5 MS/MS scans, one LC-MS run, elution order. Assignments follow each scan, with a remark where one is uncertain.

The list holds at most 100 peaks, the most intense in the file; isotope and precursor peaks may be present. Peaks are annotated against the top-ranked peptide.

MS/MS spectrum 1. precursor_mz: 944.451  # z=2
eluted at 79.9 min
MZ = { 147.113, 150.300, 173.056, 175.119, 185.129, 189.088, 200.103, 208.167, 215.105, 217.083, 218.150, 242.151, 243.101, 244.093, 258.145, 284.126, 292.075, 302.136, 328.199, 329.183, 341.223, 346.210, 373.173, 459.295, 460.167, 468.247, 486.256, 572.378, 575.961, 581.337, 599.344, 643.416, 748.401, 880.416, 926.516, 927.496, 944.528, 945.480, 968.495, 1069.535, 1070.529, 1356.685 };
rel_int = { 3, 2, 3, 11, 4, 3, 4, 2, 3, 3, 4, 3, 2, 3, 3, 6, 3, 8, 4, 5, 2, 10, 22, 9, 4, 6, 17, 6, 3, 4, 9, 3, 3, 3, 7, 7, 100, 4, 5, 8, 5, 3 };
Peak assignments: 175.119 y1; 189.088 a2; 217.083 b2; 460.167 b5; 748.401 y8; 968.495 y10; 1069.535 y11; 1356.685 y14
Top hit: DTDGAASTVTGYTAATSAAR with an M+1 precursor (prob. 0.90)
Intensity explained: 13%; Bond coverage: 7 of 19

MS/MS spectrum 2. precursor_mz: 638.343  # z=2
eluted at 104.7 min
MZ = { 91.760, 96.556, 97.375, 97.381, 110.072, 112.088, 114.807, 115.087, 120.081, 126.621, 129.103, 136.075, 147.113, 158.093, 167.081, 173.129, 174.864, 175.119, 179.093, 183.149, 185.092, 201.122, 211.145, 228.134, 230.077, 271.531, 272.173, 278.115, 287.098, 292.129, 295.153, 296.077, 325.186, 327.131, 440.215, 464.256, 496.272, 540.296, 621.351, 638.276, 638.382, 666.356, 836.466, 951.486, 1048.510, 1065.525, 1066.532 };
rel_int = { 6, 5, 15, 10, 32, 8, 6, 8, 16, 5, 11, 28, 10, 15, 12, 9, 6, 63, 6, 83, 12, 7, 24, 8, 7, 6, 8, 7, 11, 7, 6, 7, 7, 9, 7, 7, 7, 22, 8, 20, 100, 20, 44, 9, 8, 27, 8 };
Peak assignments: 112.088 immonium R-NH3; 136.075 immonium Y; 158.093 y1-NH3; 173.129 int(SI-CO); 175.119 y1; 183.149 a2; 201.122 int(SI); 211.145 b2; 228.134 int(LN); 230.077 int(ND); 287.098 int(NDG); 292.129 int(YQ); 325.186 b3; 440.215 b4; 666.356 y5; 836.466 y7; 951.486 y8; 1048.510 y9-NH3; 1065.525 y9; 1066.532 y9 iso1
Top hit: PLNDGIYQSIR (prob. 0.99)
Intensity explained: 52%; Bond coverage: 5 of 10; Peptide ends: one end was not made by the enzyme

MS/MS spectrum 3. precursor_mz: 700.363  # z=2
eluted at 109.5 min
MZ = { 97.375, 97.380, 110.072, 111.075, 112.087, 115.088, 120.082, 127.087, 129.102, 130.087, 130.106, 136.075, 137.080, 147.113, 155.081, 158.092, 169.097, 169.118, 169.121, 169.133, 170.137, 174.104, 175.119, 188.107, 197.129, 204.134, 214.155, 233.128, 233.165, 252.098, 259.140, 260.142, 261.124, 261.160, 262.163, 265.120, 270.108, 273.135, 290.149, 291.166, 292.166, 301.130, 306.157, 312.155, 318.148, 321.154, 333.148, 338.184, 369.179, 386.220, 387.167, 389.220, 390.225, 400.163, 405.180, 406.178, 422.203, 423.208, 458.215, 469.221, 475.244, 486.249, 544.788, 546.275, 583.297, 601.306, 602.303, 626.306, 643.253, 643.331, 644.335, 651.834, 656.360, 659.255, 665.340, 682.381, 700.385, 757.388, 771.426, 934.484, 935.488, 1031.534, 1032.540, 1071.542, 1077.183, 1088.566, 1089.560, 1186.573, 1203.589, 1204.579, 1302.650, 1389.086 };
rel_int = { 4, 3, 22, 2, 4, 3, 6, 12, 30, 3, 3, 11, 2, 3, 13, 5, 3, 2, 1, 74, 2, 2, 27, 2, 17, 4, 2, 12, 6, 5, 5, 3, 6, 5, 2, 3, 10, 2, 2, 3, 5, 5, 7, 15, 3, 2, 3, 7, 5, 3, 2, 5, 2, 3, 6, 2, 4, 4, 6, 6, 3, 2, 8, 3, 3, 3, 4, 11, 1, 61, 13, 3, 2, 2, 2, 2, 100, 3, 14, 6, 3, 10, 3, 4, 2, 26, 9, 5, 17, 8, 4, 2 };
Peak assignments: 110.072 immonium H; 111.075 immonium H iso1; 112.087 immonium R-NH3; 127.087 int(GP-CO); 136.075 immonium Y; 137.080 immonium Y iso1; 155.081 int(GP); 158.092 y1-NH3; 169.097 int(PA); 169.133 a2; 170.137 a2 iso1; 175.119 y1; 197.129 b2; 233.128 int(PY-CO); 261.124 int(PY); 270.108 int(DGP); 273.135 int(HY-CO); 292.166 int(YK); 301.130 int(HY); 306.157 int(PAH); 312.155 b3; 321.154 y2-NH3; 338.184 y2; 369.179 b4; 386.220 y6(2+); 389.220 int(PYK); 390.225 int(PYK) iso1; 458.215 y3-NH3; 469.221 int(PAHY); 475.244 y3; 544.788 y9(2+); 546.275 y4; 602.303 y10(2+); 626.306 y5-NH3; 643.331 y5; 644.335 y5 iso1; 651.834 y11(2+); 757.388 b7; 771.426 y6; 934.484 y7; 935.488 y7 iso1; 1031.534 y8; 1032.540 y8 iso1; 1071.542 y9-NH3; 1088.566 y9; 1089.560 y9 iso1; 1186.573 y10-NH3; 1203.589 y10; 1302.650 y11
Top hit: PVDGPYKPAHYR (prob. 0.99)
Intensity explained: 66%; Bond coverage: 11 of 11; Peptide ends: one end was not made by the enzyme

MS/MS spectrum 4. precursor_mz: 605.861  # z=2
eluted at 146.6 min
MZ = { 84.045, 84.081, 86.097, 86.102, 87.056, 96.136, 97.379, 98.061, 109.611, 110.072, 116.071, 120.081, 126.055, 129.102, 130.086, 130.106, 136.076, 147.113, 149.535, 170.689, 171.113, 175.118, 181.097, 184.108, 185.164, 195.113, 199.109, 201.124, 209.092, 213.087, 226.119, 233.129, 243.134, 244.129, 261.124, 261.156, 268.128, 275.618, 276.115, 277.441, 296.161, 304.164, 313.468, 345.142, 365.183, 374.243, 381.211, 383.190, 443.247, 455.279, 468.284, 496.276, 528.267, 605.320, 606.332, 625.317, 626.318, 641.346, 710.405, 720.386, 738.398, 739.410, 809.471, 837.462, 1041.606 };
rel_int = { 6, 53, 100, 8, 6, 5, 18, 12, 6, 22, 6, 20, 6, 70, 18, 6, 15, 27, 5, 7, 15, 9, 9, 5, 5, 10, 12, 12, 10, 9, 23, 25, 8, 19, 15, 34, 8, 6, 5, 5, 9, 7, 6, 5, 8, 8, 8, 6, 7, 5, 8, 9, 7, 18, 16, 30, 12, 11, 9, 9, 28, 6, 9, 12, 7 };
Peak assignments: 84.045 immonium E-H2O; 84.081 immonium K-NH3; 86.097 immonium L/I; 87.056 immonium N; 129.102 y1-H2O; 130.086 y1-NH3; 130.106 y1-H2O iso1; 147.113 y1; 195.113 b2; 244.129 y2-NH3; 261.156 y2; 296.161 b3; 365.183 b4-H2O; 374.243 y3; 383.190 b4; 443.247 int(SLEL); 468.284 a5; 496.276 b5; 528.267 int(PTSLE); 625.317 b6; 626.318 b6 iso1; 641.346 int(PTSLEL); 710.405 a7; 720.386 b7-H2O; 738.398 b7; 809.471 a8; 837.462 b8
Top hit: PPTSLELVINK (prob. 0.99)
Intensity explained: 58%; Bond coverage: 9 of 10; Peptide ends: one end was not made by the enzyme

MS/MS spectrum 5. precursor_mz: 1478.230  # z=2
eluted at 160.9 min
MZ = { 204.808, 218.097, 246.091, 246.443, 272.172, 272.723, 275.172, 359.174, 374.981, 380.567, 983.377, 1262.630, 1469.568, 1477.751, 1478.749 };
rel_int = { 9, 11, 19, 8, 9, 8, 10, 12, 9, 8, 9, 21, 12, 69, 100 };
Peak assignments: 218.097 a2; 246.091 b2; 275.172 y2; 359.174 b3; 1262.630 y12
Top hit: NMISGAAQADVC[+57.0215]LLM[+15.9949]VPADGNFTTAIQK with an M+3 precursor (prob. 0.60)

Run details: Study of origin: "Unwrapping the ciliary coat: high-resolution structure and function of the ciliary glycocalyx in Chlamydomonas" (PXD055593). The sample was prepared from Chlamydomonas reinhardtii. The study characterises the ciliary glycocalyx of Chlamydomonas reinhardtii, whose main component is the mucin-like glycoprotein FMG1B, using cryo-EM, cryo-ET and proteomics, and compares wild type with fmg1b and fmg1a-fmg1b mutants. The runs deposited here are in-source CID LC-MS/MS analyses of isolated cilia from the wild-type strain, used to identify N-glycosites of FMG1B. Sample details: strain: M32; genotype: wild type; material: isolated cilia. Peptides were generated by digestion with trypsin. Which instrument and fragmentation? Q Exactive HF and HCD.